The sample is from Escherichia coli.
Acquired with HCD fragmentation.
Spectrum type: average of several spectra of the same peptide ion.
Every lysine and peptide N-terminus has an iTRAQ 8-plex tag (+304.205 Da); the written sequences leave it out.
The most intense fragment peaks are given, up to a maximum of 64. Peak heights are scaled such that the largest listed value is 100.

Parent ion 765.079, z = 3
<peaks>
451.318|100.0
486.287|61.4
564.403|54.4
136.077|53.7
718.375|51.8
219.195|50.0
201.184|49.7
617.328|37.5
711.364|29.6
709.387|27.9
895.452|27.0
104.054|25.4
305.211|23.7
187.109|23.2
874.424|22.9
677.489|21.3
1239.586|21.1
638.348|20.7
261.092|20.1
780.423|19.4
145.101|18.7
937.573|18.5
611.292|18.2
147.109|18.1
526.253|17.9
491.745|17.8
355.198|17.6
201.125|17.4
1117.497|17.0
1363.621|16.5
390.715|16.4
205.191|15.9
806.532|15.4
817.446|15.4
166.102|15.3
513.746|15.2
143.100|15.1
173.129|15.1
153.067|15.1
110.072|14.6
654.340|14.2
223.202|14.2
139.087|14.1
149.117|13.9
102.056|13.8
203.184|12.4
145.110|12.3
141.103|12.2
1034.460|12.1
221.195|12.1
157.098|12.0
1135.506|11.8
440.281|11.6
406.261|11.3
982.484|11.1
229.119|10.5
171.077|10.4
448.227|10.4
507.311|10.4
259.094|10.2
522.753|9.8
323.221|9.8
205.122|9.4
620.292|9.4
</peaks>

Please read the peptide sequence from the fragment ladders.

The precursor at m/z 765.079 with charge 3+ has a neutral mass of 2292.215 Da.

Series: y; read from: C-terminus; start: water plus a proton (19.018):
y1 451.318: +432.300 = K(+304.21)
y2 564.403: +113.085 = L/I
y3 677.489: +113.086 = L/I
y4 806.532: +129.043 = E
y5 937.573: +131.041 = M
Intact peptide (MH+) less the final y ion: 1355.65 = residues not identified by this step

b series, reading in from the N-terminus, initial value a proton (1.007):
b1 406.261: +405.254 = T with the terminal +304.21
b2 507.311: +101.050 = T
b3 638.348: +131.037 = M
b4 709.387: +71.039 = A
b5 780.423: +71.036 = A
b6 895.452: +115.029 = D
b7 982.484: +87.032 = S

Given the precursor mass, the b ion at 982.484 and the y ion at 937.573 break bonds that are 374.17 apart: residues not identified by this step

What the steps support is TTMAADS[374.17]MELLK; they leave the rest open. I and L are not distinguished.

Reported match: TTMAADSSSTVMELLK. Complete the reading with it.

The gap of 374.17 is SSTV, calculated 374.180.
The peptide's calculated mass is 2292.217 Da.

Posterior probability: 0.99
Labelled peaks:
| m/z | ion |
|---|---|
| 102.056 | E immonium |
| 104.054 | M immonium |
| 305.211 | whole tag |
| 406.261 | b1 |
| 451.318 | y1 |
| 507.311 | b2 |
| 564.403 | y2 |
| 638.348 | b3 |
| 677.489 | y3 |
| 709.387 | b4 |
| 780.423 | b5 |
| 806.532 | y4 |
| 895.452 | b6 |
| 937.573 | y5 |
| 982.484 | b7 |
| 1239.586 | b10-H2O |